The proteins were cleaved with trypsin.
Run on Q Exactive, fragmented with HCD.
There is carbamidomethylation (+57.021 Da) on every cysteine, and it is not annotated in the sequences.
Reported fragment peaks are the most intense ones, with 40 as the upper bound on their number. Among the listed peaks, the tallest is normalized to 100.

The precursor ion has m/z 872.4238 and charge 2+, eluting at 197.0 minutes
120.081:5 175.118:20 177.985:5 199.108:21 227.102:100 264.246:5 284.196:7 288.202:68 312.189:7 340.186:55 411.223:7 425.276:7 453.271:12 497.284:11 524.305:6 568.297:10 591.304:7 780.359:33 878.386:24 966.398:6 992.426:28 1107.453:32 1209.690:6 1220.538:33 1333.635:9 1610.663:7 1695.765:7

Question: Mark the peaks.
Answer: 175.118 = y(1) +R, 288.202 = y(2) +I, 591.304 = y(5) +TSD, 878.386 = y(8) +GDD, 992.426 = y(9) +N, 1107.453 = y(10) +D, 1220.538 = y(11) +L, 1333.635 = y(12) +I, 780.359 = y(14)^2 +PE, 411.223 = b(4), 524.305 = b(5) +I, 199.108 = int(PE-28), 227.102 = int(PE), 340.186 = int(PEI), 453.271 = int(PEIL), 568.297 = int(PEILD)

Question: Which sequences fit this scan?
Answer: LAPEILDNGDDTSDIR - confident, 99%

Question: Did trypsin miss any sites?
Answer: Count: 0.

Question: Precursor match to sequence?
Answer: Error +0.4 ppm vs. calculated m/z 872.4234.

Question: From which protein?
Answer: Calponin-homology (CH) domain-containing protein (TRIADDRAFT_62084, B3SCS9, Trichoplax adhaerens), residues 2790 to 2805.